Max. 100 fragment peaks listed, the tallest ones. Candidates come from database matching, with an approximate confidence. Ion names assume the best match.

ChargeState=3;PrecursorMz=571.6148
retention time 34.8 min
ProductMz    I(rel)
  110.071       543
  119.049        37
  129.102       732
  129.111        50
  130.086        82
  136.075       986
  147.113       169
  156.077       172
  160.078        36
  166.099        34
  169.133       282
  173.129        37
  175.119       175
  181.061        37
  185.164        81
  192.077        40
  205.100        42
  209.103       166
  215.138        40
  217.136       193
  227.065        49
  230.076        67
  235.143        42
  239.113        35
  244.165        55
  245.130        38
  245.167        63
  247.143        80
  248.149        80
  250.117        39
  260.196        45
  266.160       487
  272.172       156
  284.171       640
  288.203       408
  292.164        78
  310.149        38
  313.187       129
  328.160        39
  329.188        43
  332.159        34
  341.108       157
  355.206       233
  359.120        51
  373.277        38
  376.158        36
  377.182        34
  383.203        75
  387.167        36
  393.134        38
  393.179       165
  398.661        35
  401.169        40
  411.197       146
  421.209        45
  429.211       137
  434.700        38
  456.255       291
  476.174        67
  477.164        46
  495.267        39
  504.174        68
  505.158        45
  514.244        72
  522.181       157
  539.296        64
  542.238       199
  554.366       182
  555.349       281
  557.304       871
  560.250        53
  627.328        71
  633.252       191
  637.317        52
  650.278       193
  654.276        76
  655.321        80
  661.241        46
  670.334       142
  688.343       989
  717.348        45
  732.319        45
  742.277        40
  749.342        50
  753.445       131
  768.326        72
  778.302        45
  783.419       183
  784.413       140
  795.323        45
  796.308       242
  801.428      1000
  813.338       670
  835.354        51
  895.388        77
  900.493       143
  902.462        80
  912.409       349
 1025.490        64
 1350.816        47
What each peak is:
* 147.113 = y1
* 284.171 = y2
* 355.206 = y3
* 456.255 = y4
* 557.304 = y5
* 688.343 = y6
* 801.428 = y7
* 900.493 = y8
* 292.164 = b2
* 421.209 = b3
* 650.278 = b5
* 813.338 = b6
* 912.409 = b7
* 1025.490 = b8
* 129.102 = y1-H2O
* 130.086 = y1-NH3
* 266.160 = y2-H2O
* 539.296 = y5-H2O
* 670.334 = y6-H2O
* 783.419 = y7-H2O
* 633.252 = b5-NH3
* 795.323 = b6-H2O
* 796.308 = b6-NH3
* 398.661 = b6-NH3(2+)
* 895.388 = b7-NH3
* 209.103 = internal AH
* 217.136 = internal IM-CO
* 230.076 = internal DN
* 245.130 = internal IM
* 310.149 = internal TAH
* 341.108 = internal EDN-H2O
* 359.120 = internal EDN
* 377.182 = internal NYV
* 411.197 = internal TTAH
* 522.181 = internal EDNY
* 110.071 = immonium H
* 136.075 = immonium Y
First choice: YKEDNYVIMTTAHK - confident, 99%
Modified residues: none
Elemental formula: C76H117N19O24S
Precursor error: -0.8 ppm
Cleavages seen: 11 of 13
Source protein: Endoplasmic reticulum lectin 1 (ERLEC1, Q96DZ1)
Location: 61-74
Organism: Homo sapiens
Order not fixed by the main ion series: Y1-K2, D4-N5

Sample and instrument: This sample is of Homo sapiens origin. Tandem mass spectra were obtained by HCD.